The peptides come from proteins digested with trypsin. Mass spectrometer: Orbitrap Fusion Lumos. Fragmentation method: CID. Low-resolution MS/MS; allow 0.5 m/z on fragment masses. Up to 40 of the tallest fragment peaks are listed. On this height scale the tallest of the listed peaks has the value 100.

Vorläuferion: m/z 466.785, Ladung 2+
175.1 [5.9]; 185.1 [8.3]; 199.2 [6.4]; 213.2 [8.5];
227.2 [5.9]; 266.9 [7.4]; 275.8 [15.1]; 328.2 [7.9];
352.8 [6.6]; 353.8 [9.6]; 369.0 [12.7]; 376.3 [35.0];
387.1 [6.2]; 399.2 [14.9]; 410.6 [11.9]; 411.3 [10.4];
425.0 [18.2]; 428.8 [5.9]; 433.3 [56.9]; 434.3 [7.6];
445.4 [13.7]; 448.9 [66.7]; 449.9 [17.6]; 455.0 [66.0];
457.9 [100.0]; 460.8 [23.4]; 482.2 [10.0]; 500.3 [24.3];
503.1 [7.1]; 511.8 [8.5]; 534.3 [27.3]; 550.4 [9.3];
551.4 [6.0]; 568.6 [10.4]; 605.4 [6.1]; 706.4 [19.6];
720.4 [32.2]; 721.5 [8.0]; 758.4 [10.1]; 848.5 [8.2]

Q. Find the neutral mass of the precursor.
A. Taking the proton mass 1.00728 off the m/z and then multiplying by 2 gives 931.555 Da.

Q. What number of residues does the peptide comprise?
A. Residues: 7.

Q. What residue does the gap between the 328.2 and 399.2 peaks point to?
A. A difference of 71.0 is observed; it matches alanine (A), residue mass 71.0.

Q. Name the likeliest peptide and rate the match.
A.
1. VIDATGK[TMT6plex] (very high)

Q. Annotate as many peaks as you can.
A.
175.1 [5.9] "n/a"; 185.1 [8.3] "a2"; 199.2 [6.4] "n/a"; 213.2 [8.5] "b2";
227.2 [5.9] "n/a"; 266.9 [7.4] "n/a"; 275.8 [15.1] "n/a"; 328.2 [7.9] "b3";
352.8 [6.6] "n/a"; 353.8 [9.6] "n/a"; 369.0 [12.7] "n/a"; 376.3 [35.0] "y1";
387.1 [6.2] "n/a"; 399.2 [14.9] "b4"; 410.6 [11.9] "n/a"; 411.3 [10.4] "n/a";
425.0 [18.2] "n/a"; 428.8 [5.9] "n/a"; 433.3 [56.9] "y2"; 434.3 [7.6] "y2 M+1";
445.4 [13.7] "n/a"; 448.9 [66.7] "n/a"; 449.9 [17.6] "n/a"; 455.0 [66.0] "n/a";
457.9 [100.0] "p-18^2"; 460.8 [23.4] "n/a"; 482.2 [10.0] "b5-18"; 500.3 [24.3] "b5";
503.1 [7.1] "n/a"; 511.8 [8.5] "n/a"; 534.3 [27.3] "y3"; 550.4 [9.3] "n/a";
551.4 [6.0] "n/a"; 568.6 [10.4] "n/a"; 605.4 [6.1] "y4"; 706.4 [19.6] "n/a";
720.4 [32.2] "y5"; 721.5 [8.0] "y5 M+1"; 758.4 [10.1] "n/a"; 848.5 [8.2] "n/a"